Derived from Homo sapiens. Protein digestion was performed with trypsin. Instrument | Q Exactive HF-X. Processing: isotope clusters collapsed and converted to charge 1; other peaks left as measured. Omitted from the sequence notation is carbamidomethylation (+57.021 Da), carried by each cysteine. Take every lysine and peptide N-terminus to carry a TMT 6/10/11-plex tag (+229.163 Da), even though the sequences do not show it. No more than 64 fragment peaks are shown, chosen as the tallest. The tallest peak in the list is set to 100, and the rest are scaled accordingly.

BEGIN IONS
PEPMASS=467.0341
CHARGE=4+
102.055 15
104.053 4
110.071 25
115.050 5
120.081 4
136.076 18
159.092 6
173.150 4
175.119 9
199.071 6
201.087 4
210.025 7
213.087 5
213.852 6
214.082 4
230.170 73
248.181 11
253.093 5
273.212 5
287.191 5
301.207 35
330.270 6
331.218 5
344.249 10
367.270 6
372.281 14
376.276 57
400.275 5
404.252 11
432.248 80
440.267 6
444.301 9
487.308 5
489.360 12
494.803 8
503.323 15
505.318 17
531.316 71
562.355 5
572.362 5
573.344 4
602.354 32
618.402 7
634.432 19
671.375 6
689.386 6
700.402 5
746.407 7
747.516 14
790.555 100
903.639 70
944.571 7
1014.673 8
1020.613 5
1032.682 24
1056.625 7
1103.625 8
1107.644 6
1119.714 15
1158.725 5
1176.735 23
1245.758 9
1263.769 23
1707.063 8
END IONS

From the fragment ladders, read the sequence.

Charge 4+ and m/z 467.0341 put the neutral mass of the precursor at 1864.107 Da.

y ladder, read from the C-terminal end, beginning with water plus a proton (19.018):
y1 376.276: +357.258 = K(+229.16)
y3 790.555: +414.279 = a gap (could be G + K(+229.16), in either order)
y4 903.639: +113.084 = L/I
y5 1032.682: +129.043 = E
y6 1119.714: +87.032 = S
y7 1176.735: +57.021 = G
y8 1263.769: +87.034 = S
Last y -> MH+ (whole peptide): 601.35 = an unassigned stretch

b fragments, read from the N-terminus, starting with one proton (1.007):
b1 301.207: +300.200 = A with the terminal +229.16
b2 432.248: +131.041 = M
b3 531.316: +99.068 = V
b4 602.354: +71.038 = A
b5 689.386: +87.032 = S
b6 746.407: +57.021 = G

Partial sequence: AMVASGSEL[gap 414.279]K. Any L could be I.

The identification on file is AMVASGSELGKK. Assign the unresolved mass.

- GK(+229.16): calculated 414.279, observed 414.279
The peptide's calculated mass is 1864.106 Da.

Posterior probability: 0.99
What each peak is:
  102.055 imm. E
  104.053 imm. M
  230.170 tag ion
  273.212 a(1)
  301.207 b(1)
  367.270 y(2)++
  376.276 y(1)
  404.252 a(2)
  432.248 b(2)
  503.323 a(3)
  531.316 b(3)
  602.354 b(4)
  671.375 b(5)-H2O
  689.386 b(5)
  746.407 b(6)
  790.555 y(3)
  903.639 y(4)
  1014.673 y(5)-H2O
  1032.682 y(5)
  1119.714 y(6)
  1158.725 y(7)-H2O
  1176.735 y(7)
  1245.758 y(8)-H2O
  1263.769 y(8)